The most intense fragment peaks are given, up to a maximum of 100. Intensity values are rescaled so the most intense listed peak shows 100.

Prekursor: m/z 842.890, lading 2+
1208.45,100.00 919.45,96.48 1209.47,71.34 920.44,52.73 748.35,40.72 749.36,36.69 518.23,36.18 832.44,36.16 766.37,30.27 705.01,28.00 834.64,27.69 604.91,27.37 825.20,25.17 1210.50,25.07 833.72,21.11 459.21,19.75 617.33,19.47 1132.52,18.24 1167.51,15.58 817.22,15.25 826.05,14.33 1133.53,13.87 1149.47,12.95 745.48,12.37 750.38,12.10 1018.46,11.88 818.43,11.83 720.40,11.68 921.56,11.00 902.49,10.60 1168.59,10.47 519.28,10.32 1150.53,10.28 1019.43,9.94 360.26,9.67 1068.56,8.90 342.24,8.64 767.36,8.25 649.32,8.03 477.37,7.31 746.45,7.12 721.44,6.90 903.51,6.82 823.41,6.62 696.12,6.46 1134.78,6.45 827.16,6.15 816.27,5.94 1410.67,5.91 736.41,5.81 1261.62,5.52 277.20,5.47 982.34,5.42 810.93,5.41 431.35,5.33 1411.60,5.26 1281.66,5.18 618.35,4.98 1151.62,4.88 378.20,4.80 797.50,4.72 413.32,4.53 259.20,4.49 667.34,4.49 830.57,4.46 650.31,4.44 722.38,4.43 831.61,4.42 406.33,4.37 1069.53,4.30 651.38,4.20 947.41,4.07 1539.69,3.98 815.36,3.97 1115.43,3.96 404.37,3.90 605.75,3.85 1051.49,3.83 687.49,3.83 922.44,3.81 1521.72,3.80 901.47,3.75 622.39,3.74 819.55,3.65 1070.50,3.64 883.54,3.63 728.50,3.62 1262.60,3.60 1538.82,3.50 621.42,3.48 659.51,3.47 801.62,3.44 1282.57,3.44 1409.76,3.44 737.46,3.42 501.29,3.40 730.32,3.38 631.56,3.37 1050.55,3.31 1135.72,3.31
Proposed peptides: {"EFFENVSSQVNEQK": "confident, 99%"}
Formula: C73H109N19O27 | Theoretical neutral mass: 1683.7740 Da | Bond coverage: 11 of 13 | Neutral mass: 1683.765 Da | Stretches of unproven order: E1-F2, Q13-K14
Peak labels:
b2-H2O+: 259.20
b2+: 277.20
y3+: 404.37
b3-H2O+: 406.33
y4+: 518.23
y4+ iso1: 519.28
y5+: 617.33
y5+ iso1: 618.35
b5-H2O+: 649.32
b5+: 667.34
y12++: 705.01
y6+: 745.48
y6+ iso1: 746.45
b6-H2O+: 748.35
b6+: 766.37
b6+ iso1: 767.36
y7-NH3+: 815.36
y7+: 832.44
p-H2O++: 833.72
y8-H2O+: 901.47
y8-NH3+: 902.49
y8-NH3+ iso1: 903.51
y8+: 919.45
y8+ iso1: 920.44
y9+: 1018.46
b9-H2O+: 1050.55
b9-NH3+: 1051.49
b9+: 1068.56
b9+ iso1: 1069.53
y10+: 1132.52
y10+ iso1: 1133.53
b10-H2O+: 1149.47
b10+: 1167.51
b10+ iso1: 1168.59
y11+: 1261.62
y11+ iso1: 1262.60
b11+: 1281.66
b11+ iso1: 1282.57
b12+: 1410.67
b12+ iso1: 1411.60
b13-NH3+: 1521.72

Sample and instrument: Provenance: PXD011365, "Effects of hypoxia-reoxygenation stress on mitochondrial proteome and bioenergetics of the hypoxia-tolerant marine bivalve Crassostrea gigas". The sample was obtained from Magallana gigas. Experimental condition: material: gill mitochondria; extract: phosphoprotein-enriched mitochondrial proteins. Protease for the digest: trypsin. The technique used to fragment the peptides was CID. MS2 resolution: low (0.5 m/z tolerance).